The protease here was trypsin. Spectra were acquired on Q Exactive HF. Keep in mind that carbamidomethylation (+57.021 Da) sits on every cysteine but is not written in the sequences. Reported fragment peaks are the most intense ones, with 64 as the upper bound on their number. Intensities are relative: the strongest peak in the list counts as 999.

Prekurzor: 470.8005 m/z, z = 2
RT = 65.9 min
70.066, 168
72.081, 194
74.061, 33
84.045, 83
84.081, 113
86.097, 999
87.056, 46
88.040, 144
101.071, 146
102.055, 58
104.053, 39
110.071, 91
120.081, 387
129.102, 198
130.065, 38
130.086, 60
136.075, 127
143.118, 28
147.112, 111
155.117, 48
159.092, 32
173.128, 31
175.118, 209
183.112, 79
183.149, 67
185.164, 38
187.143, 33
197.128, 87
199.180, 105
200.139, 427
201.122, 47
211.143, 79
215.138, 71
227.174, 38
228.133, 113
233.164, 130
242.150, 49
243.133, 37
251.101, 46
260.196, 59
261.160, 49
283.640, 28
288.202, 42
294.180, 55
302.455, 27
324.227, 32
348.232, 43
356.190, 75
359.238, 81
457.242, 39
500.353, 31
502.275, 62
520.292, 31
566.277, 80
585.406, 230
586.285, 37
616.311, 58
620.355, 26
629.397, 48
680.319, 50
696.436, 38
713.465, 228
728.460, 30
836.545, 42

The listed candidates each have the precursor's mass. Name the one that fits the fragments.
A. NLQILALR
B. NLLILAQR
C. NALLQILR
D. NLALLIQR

Answer: A, NLQILALR. b and y ions matched to peaks: 7 for A, 3 for B, 2 for C and 3 for D.

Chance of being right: 98%
Annotation: 86.097 is immonium L/I, 200.139 is a2+, 585.406 is y5+, 713.465 is y6+, 175.118 is y1+, 101.071 is immonium Q, 228.133 is b2+, 84.045 is immonium Q-NH3, 359.238 is y3+, 356.190 is b3+, 87.056 is a1+, 288.202 is y2+, 696.436 is y6-NH3+